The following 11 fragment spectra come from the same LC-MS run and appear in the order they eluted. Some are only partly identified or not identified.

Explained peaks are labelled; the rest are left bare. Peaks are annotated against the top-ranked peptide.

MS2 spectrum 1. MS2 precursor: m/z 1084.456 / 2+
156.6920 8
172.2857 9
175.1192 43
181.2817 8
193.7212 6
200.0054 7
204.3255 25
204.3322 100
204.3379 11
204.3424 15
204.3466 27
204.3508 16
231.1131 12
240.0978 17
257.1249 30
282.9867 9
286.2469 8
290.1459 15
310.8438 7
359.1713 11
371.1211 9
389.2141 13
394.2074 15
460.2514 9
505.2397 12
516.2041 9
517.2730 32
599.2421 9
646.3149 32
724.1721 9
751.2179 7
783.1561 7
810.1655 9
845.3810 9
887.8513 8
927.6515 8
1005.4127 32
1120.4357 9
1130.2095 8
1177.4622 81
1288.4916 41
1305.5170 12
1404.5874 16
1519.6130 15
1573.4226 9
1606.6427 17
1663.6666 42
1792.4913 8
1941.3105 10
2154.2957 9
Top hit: not identified

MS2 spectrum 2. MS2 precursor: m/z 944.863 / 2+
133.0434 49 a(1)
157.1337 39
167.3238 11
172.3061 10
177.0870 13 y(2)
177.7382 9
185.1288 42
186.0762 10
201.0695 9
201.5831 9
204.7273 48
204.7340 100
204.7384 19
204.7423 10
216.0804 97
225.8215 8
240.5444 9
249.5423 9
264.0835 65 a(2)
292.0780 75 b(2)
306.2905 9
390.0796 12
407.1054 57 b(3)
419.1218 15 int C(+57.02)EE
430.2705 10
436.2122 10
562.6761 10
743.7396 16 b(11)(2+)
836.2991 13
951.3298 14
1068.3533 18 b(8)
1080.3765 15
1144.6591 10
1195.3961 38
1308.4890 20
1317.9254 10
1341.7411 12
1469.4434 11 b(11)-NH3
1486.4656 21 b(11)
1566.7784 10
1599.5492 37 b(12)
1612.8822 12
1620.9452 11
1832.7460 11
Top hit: C(+57.02)MDEDC(+57.02)TRC(+57.02)EELLAS
Estimated confidence: 0.90
Also possible: n/a
Modifications: carbamidomethylation on C1, carbamidomethylation on C6 and carbamidomethylation on C9
Elemental formula: C71H117N21O31S4
Termini: one end was not made by the enzyme
Order not fixed by the main ion series: C1-M2, E4-R8, C9-E11, A14-S15

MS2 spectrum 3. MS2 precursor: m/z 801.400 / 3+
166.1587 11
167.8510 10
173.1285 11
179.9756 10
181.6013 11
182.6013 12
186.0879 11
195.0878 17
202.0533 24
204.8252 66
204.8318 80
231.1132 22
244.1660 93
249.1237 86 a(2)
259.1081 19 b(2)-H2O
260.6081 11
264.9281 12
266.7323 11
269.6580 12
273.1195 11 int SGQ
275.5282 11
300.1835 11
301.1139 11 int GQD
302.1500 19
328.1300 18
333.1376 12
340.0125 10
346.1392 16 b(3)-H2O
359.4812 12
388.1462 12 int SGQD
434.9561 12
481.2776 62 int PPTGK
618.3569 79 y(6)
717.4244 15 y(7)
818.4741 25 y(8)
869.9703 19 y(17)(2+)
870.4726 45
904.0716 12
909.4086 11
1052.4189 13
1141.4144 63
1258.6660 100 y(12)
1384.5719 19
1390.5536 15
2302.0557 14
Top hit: Q(+0.98)FSGQDPPTGKPEDVTVGTITAR
Estimated confidence: 0.50
Also possible: QFSGQ(+0.98)DPPTGKPEDVTVGTITAR - 0.10

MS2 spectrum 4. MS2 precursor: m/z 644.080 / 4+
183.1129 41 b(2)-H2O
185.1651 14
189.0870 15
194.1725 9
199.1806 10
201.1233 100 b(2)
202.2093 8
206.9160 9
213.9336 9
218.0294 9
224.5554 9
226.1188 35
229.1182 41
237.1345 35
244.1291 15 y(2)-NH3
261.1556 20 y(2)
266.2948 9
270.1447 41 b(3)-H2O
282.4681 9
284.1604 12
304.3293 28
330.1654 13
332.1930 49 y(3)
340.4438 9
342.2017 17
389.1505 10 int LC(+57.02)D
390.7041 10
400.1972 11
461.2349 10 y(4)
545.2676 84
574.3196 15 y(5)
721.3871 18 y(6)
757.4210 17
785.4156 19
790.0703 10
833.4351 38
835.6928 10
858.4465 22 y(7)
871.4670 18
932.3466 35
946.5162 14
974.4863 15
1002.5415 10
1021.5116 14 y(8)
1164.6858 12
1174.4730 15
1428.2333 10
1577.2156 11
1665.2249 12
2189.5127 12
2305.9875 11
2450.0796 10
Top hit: VTSLC(+57.02)DRPIQVGSHYHFIEANK as its M+2 isotope
Estimated confidence: 0.90
Also possible: n/a
Modifications: carbamidomethylation on C5
Elemental formula: C113H175N33O34S
Order not fixed by the main ion series: V1-T2, S3-H14, N21-K22

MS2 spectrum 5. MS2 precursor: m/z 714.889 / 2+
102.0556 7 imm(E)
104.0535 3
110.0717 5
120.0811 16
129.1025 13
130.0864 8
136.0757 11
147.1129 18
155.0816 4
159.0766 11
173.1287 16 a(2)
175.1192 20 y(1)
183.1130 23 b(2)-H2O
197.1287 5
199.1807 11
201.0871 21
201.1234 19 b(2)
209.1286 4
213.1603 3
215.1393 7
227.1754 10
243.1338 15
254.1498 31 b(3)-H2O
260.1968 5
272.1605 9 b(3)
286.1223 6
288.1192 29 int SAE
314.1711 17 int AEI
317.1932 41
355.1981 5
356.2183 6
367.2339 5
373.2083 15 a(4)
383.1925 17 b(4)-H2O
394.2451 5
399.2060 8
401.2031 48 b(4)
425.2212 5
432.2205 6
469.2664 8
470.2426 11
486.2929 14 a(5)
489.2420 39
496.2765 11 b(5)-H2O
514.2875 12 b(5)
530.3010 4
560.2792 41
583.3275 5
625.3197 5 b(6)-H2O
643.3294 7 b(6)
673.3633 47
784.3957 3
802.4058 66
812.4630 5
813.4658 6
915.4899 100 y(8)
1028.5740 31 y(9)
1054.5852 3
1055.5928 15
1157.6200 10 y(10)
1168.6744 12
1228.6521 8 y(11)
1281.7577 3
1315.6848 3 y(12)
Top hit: ISAEIEQ(+0.98)ALQVAR
Estimated confidence: 0.65
Also possible: n/a

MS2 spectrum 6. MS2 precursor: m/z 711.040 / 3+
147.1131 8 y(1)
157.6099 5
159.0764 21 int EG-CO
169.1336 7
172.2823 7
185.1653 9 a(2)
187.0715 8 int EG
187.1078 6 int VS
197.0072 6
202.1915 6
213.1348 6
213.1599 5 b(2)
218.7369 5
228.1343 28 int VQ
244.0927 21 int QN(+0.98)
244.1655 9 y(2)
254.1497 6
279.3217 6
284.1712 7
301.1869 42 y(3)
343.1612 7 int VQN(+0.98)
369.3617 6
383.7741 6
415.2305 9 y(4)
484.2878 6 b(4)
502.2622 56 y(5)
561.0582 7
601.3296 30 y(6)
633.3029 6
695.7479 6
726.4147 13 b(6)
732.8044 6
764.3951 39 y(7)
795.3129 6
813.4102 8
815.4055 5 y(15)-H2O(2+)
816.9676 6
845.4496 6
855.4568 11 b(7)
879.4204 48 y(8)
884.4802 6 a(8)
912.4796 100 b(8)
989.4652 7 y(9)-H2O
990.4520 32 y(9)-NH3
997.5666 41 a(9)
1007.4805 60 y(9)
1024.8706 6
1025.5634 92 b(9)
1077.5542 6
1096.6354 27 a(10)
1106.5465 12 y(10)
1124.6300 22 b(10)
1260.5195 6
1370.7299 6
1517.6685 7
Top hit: VLRDELEGLVQN(+0.98)YVSNGPK
Estimated confidence: 0.99
Also possible: n/a
Modifications: deamidation on N12
Elemental formula: C93H151N25O32
Order not fixed by the main ion series: V1-L2, R3-D4, E5-L6

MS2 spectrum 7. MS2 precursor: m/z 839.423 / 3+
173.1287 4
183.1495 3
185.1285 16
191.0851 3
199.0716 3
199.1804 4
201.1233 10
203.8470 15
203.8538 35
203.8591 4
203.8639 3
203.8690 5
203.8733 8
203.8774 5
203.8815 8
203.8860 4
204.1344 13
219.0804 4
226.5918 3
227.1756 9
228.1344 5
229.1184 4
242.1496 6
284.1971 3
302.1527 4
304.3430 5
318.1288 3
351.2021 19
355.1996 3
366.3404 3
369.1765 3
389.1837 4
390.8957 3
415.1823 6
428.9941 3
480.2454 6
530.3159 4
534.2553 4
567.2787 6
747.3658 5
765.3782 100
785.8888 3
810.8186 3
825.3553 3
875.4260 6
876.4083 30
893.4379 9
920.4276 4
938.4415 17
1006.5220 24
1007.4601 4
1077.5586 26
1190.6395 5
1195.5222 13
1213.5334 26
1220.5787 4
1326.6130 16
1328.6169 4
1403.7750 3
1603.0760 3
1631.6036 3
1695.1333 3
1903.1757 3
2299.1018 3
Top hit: no confident match

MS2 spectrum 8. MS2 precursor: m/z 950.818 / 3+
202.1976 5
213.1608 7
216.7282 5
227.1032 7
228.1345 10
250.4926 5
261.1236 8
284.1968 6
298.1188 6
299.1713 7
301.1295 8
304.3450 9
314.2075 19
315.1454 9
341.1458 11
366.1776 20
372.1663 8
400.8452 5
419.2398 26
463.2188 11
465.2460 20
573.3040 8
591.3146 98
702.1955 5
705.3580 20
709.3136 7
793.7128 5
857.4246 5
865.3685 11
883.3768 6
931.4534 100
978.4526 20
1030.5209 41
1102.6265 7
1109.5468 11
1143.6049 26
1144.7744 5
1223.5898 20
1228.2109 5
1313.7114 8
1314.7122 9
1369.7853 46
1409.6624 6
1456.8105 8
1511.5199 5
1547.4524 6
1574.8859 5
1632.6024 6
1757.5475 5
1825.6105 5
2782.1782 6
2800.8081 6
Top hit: no peptide assigned

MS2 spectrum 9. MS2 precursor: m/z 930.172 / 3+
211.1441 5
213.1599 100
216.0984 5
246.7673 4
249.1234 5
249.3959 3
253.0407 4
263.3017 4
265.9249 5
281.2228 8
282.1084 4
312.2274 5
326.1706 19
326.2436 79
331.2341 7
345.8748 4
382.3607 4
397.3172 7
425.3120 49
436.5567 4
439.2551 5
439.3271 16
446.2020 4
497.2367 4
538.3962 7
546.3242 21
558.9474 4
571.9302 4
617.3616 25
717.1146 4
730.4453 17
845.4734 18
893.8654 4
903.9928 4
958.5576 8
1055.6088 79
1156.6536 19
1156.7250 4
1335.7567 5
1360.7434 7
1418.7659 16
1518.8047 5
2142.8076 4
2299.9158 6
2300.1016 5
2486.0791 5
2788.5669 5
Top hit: no confident match

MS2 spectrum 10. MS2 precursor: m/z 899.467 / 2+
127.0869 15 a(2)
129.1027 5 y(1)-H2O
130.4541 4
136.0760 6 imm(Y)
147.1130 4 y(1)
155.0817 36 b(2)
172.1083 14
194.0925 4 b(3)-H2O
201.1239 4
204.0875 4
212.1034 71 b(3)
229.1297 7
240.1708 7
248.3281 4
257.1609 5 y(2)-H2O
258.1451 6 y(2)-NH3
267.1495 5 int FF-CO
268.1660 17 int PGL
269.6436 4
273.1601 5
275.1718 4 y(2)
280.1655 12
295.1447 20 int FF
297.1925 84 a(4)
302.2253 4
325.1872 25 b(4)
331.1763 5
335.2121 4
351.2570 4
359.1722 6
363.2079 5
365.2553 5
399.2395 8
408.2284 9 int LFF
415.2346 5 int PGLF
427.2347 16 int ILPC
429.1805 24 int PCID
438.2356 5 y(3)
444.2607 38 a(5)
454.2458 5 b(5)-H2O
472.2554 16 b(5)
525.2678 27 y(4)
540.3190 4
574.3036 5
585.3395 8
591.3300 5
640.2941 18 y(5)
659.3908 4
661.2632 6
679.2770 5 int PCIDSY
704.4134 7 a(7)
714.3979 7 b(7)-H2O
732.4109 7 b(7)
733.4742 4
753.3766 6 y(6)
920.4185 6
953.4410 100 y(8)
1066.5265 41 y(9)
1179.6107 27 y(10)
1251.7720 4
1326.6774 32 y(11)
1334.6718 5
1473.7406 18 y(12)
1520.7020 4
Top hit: GPGLFFILPCIDSYQK
Estimated confidence: 0.99
Also possible: n/a
Modifications: none
Elemental formula: C86H128N18O22S
Order not fixed by the main ion series: G1-P2, P9-C10

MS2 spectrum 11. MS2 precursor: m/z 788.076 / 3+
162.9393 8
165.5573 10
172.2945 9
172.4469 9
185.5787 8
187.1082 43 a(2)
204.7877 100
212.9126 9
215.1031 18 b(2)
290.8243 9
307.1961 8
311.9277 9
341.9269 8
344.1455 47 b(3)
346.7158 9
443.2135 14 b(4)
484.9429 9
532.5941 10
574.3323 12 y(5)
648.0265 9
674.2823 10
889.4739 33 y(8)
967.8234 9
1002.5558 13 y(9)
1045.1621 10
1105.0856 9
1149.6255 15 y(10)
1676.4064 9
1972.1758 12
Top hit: DVEVVC(+57.02)APPFVFLSEVQGSLR(+14.02)
Estimated confidence: 0.35
Also possible: n/a

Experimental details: enzyme=trypsin. The measurements were made on Q Exactive.